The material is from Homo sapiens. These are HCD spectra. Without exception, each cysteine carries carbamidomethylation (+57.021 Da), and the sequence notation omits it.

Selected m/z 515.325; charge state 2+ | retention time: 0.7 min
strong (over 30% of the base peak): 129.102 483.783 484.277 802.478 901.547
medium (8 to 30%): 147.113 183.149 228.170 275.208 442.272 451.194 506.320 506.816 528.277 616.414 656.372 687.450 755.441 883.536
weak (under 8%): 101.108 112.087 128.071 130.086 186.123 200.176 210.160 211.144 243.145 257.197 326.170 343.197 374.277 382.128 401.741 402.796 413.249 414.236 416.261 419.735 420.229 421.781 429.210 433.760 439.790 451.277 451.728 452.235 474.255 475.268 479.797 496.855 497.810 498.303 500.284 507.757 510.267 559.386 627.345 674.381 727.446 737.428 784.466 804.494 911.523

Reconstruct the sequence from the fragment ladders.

The precursor at m/z 515.325 with charge 2+ has a neutral mass of 1028.635 Da.

y series, read from the C-terminus, starting from water plus a proton (19.018):
y1 147.113: +128.095 = K
y2 275.208: +128.095 = K
y3 374.277: +99.069 = V
y(n) 616.414: +242.137 = maybe E + L/I, or K + N; order not shown
y(n) 687.450: +71.036 = A
y(n) 802.478: +115.028 = D
y(n) 901.547: +99.069 = V
Between the last y ion and the whole peptide (MH+): 128.10 = K

b series, read from the N-terminus, beginning at a proton (1.007):
b2 228.170: +227.163 = maybe K + V; order not shown
b3 343.197: +115.027 = D
b4 414.236: +71.039 = A
b(n) 528.277: +114.041 = a mass that would fit N, or G + G
b(n) 656.372: +128.095 = K
b(n) 755.441: +99.069 = V
b(n) 883.536: +128.095 = K
Last b ion to MH+ minus water: 128.10 = K

That gives KVDA[114.041 Da]KVKK; these steps do not settle the rest.

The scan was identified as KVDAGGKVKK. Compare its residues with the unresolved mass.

- GG: calculated 114.043, observed 114.041
Calculated mass 1028.634 Da; observed 1028.635 Da.

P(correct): 0.99
Peak annotations: 147.113 -> y1; 275.208 -> y2; 374.277 -> y3; 616.414 -> y6; 687.450 -> y7; 802.478 -> y8; 401.741 -> y8^2+; 901.547 -> y9; 451.277 -> y9^2+; 228.170 -> b2; 343.197 -> b3; 414.236 -> b4; 528.277 -> b6; 656.372 -> b7; 755.441 -> b8; 883.536 -> b9; 442.272 -> b9^2+; 129.102 -> y1-18; 130.086 -> y1-17; 257.197 -> y2-18; 784.466 -> y8-18; 210.160 -> b2-18; 211.144 -> b2-17; 326.170 -> b3-17; 510.267 -> b6-18; 737.428 -> b8-18; 433.760 -> b9-17^2+; 101.108 -> a1; 200.176 -> a2; 500.284 -> a6; 727.446 -> a8; 506.320 -> parent-18^2+; 506.816 -> parent-17^2+; 186.123 -> internal GK; 243.145 -> internal GGK